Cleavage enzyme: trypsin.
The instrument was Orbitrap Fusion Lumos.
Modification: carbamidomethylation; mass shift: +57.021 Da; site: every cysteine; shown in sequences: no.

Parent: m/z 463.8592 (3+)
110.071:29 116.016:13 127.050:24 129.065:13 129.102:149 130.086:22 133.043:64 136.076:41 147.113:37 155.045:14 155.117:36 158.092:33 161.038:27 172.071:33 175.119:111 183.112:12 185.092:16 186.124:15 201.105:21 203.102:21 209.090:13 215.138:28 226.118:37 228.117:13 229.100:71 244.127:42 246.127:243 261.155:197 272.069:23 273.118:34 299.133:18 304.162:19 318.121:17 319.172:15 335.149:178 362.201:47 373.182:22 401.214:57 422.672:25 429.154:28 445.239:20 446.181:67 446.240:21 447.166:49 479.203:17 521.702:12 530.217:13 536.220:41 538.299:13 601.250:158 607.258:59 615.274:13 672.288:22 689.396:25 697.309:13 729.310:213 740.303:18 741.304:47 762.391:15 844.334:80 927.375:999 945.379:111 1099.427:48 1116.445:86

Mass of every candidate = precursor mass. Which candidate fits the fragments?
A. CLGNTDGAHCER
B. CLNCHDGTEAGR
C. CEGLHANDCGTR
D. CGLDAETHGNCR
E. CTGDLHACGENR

Option: A; peptide: CLGNTDGAHCER. Match counts for b and y ions: 11 for A, 4 for B, 2 for C, 4 for D and 2 for E.

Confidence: 0.99
Marked peaks: 110.071 [H immonium]; 129.065 [int GA]; 133.043 [a1]; 158.092 [y1-NH3]; 172.071 [int GN]; 175.119 [y1]; 246.127 [a2]; 273.118 [int GNT]; 304.162 [y2]; 422.672 [y7++]; 446.181 [y3-H2O]; 447.166 [y3-NH3]; 521.702 [y9-NH3++]; 530.217 [y9++]; 601.250 [y4]; 615.274 [y11++]; 672.288 [y5]; 729.310 [y6]; 844.334 [y7]; 927.375 [y8-H2O]; 945.379 [y8]; 1099.427 [y10-NH3]; 1116.445 [y10]